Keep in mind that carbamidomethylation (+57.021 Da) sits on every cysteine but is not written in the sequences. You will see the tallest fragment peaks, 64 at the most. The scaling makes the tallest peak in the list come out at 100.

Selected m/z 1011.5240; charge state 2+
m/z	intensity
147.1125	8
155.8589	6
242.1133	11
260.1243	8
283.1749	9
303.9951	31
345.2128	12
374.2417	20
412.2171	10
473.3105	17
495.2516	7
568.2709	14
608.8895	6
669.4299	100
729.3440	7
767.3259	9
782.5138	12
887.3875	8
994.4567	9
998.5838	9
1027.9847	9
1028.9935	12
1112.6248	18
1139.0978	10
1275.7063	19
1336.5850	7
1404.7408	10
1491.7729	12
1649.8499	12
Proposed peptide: TTGLGTSEYNSEIPVVNLK
ID confidence: almost certain
Could also be: none
Chemical formula: C88H144N22O32 | Mass error: +0.9 ppm | Share of listed intensity explained: 66% | Cleavages seen: 12 of 18 | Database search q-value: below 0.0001 | From protein: Reticulon (RTN3, A0AAA9SSQ7) | Residues: 364-382 | Neutral mass: 2021.033 Da
Peak annotations: {"147.1125": "y1 +K", "374.2417": "y3 +NL", "473.3105": "y4 +V", "669.4299": "y6 +PV", "782.5138": "y7 +I", "998.5838": "y9 +SE", "1112.6248": "y10 +N", "1275.7063": "y11 +Y", "1404.7408": "y12 +E", "1491.7729": "y13 +S", "1649.8499": "y15 +GT", "260.1243": "b3 +TTG", "242.1133": "b3-H2O", "412.2171": "b5-H2O", "729.3440": "b8-H2O", "1336.5850": "b13-NH3"}

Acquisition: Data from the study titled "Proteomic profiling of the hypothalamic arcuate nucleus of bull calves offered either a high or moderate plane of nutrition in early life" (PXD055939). Derived from Bos taurus. The sample: material: hypothalamic arcuate nucleus. For digestion, trypsin was used. Peptides were fragmented with HCD and the spectra were recorded on Q Exactive HF.